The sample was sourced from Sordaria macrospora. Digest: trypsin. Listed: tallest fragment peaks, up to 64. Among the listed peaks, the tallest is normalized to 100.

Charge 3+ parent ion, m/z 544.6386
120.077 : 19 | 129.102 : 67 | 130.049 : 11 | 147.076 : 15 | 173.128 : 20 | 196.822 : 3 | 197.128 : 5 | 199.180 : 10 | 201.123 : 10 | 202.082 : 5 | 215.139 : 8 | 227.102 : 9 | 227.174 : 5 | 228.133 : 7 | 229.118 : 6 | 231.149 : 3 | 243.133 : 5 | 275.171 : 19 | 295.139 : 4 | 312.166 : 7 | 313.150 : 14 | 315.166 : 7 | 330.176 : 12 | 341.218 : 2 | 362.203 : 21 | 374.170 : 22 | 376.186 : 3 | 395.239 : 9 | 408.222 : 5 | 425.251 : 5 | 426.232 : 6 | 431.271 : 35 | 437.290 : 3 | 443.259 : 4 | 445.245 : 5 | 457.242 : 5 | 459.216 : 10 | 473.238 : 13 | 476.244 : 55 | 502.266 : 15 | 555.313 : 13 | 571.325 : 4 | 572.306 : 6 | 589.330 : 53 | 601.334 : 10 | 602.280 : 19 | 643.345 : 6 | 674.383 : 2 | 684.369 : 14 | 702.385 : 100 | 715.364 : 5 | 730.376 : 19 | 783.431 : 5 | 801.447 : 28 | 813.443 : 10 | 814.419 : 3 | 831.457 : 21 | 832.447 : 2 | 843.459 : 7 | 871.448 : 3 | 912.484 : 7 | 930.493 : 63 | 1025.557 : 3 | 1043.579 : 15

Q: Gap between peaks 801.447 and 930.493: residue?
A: Measured gap 129.046 versus residue mass 129.043: a match to glutamate (E).

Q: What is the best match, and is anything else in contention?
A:
1) SLKPEFVEIINSKQ (99%)

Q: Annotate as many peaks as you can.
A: 147.076 y_1; 275.171 y_2; 362.203 y_3; 476.244 y_4; 589.330 y_5; 831.457 y_7; 201.123 b_2; 555.313 b_5; 702.385 b_6; 801.447 b_7; 930.493 b_8; 1043.579 b_9; 130.049 y_1-NH3; 459.216 y_4-NH3; 571.325 y_5-H2O; 572.306 y_5-NH3; 813.443 y_7-H2O; 643.345 y_11-H2O^2+; 684.369 b_6-H2O; 912.484 b_8-H2O; 1025.557 b_9-H2O; 173.128 a_2; 674.383 a_6; 199.180 internal-II-CO; 202.082 internal-NS; 215.139 internal-EI-CO; 227.102 internal-PE; 227.174 internal-II; 228.133 internal-IN; 229.118 internal-VE; 243.133 internal-EI; 312.166 internal-NSK-H2O; 315.166 internal-INS; 330.176 internal-NSK; 341.218 internal-IIN; 374.170 internal-PEF; 376.186 internal-EFV; 443.259 internal-INSK; 473.238 internal-PEFV; 502.266 internal-KPEF; 602.280 internal-PEFVE; 715.364 internal-PEFVEI